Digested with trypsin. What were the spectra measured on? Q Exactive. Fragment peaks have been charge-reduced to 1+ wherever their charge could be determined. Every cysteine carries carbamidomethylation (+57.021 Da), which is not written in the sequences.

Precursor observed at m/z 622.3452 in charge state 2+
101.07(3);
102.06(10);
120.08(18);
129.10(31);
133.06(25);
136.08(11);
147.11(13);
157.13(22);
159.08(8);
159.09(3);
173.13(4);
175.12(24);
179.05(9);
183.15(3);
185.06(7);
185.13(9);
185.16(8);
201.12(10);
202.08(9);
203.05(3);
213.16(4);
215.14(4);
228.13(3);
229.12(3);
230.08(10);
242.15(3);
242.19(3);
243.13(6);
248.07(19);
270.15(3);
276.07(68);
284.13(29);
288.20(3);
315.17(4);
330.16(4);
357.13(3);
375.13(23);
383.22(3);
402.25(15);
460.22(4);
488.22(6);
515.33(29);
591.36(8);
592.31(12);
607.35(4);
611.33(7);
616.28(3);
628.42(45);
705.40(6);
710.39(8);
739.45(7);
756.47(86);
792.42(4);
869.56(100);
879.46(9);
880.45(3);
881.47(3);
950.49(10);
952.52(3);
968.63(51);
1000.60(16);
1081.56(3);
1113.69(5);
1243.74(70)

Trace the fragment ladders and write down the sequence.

Precursor at m/z 622.3452 and 2+, hence neutral mass 1242.676 Da.

y series, reading in from the C-terminus, initial value water plus a proton (19.018):
y1 175.12: +156.10 = R
y2 288.20: +113.08 = L/I
y3 402.25: +114.05 = N
y4 515.33: +113.08 = L/I
y5 628.42: +113.09 = L/I
y6 756.47: +128.05 = Q
y7 869.56: +113.09 = L/I
y8 968.63: +99.07 = V
Last y -> MH+ (whole peptide): 275.05 = tentatively C(+57.02) + D, order unknown

With a proton (1.007) as the starting point, the b ladder from the N-terminus reads:
b2 276.07: +275.06 = tentatively C(+57.02) + D, order unknown
b3 375.13: +99.06 = V
b4 488.22: +113.09 = L/I
b5 616.28: +128.06 = Q

Together the steps give [gap 275.06]VLQLLNLR, with each open stretch written as its mass. L is written for L/I.

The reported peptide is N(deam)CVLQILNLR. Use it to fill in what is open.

Gap 275.06 -> N(deam)C(cam) (275.058)
Peptide mass: 1242.675 Da (calculated).

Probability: 99%
Fragment assignments:
101.07 imm Q
175.12 y1
185.16 int VL-CO
213.16 int VL
228.13 int LN
242.15 int LQ
248.07 a2
276.07 b2
288.20 y2
357.13 b3-H2O
375.13 b3
402.25 y3
460.22 a4
488.22 b4
515.33 y4
616.28 b5
628.42 y5
739.45 y6-NH3
756.47 y6
869.56 y7
968.63 y8